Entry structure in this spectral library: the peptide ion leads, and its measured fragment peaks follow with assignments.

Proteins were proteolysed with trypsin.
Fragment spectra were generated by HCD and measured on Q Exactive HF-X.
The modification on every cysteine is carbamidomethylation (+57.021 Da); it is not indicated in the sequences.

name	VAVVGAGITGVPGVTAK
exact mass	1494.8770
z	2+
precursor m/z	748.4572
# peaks
120.083:23%
129.104:23% y1-H2O
133.063:9%
136.078:42%
143.120:19% a2
147.115:16% y1
171.115:37% b2
171.152:8%
175.121:12%
185.168:8%
199.184:8%
201.126:11% y2-NH3
207.116:9%
213.163:8%
225.163:16%
228.138:13% int VGA
235.111:10%
244.096:27%
250.121:11%
270.185:59% b3
296.200:12%
299.103:9%
299.176:29% int GAGI
300.923:9%
319.201:11% y3
327.207:18% int AVVG
341.261:8%
350.139:41%
357.180:9%
358.142:16%
370.142:7%
370.252:11%
398.243:33%
435.230:8%
455.271:7%
463.224:15%
482.285:11%
489.220:10%
497.315:8% b6
554.337:12% b7
557.274:8%
568.356:7%
572.348:100% y6
707.392:23%
728.441:25% y8
806.468:17%
819.428:14%
820.430:17%
829.488:45% y9
833.425:9%
918.502:18%
919.503:28%
942.583:8% y10
961.481:17%
991.546:35%
999.596:31% y11
1032.594:10%
1070.641:13% y12
1082.527:20%
1108.551:13%
1127.655:38% y13
1138.613:13%
1226.723:9% y14
1252.665:9%
END
Conf.: very strong

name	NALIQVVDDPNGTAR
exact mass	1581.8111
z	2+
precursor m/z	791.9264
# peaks
101.073:7% Imm-Q
129.104:10%
136.078:4%
147.115:5%
158.095:11% a2
172.110:8%
175.121:17% y1
186.090:30% b2
187.147:7%
199.184:5%
200.106:13%
215.106:8% int VD
215.142:11%
228.137:7% int QV
242.153:17% int IQ
257.128:10%
271.180:20% a3
281.165:5% b3-H2O
282.149:5% b3-NH3
299.175:100% b3
310.189:5%
311.175:15%
328.196:8%
338.185:7%
339.169:6%
341.224:5% int IQV
355.239:7% int LIQ
356.197:6%
391.201:9%
396.193:15%
397.205:9%
412.261:18% b4
467.232:13%
540.320:6% b5
615.329:78% y6
639.392:8% b6
720.362:6%
721.356:6%
730.357:20% y7
750.380:14%
782.381:18%
845.385:25% y8
867.399:8%
868.402:9%
903.472:5%
927.444:33%
944.455:47% y9
951.442:4%
966.475:6%
967.470:9%
973.471:5%
974.473:9%
1034.517:5%
1043.524:35% y10
1098.513:12%
1127.563:11%
1153.573:7% y11-H2O
1154.563:15% y11-NH3
1161.581:5%
1162.576:12%
1171.585:38% y11
1225.568:5%
1226.574:18%
1284.672:20% y12
END
Conf.: very strong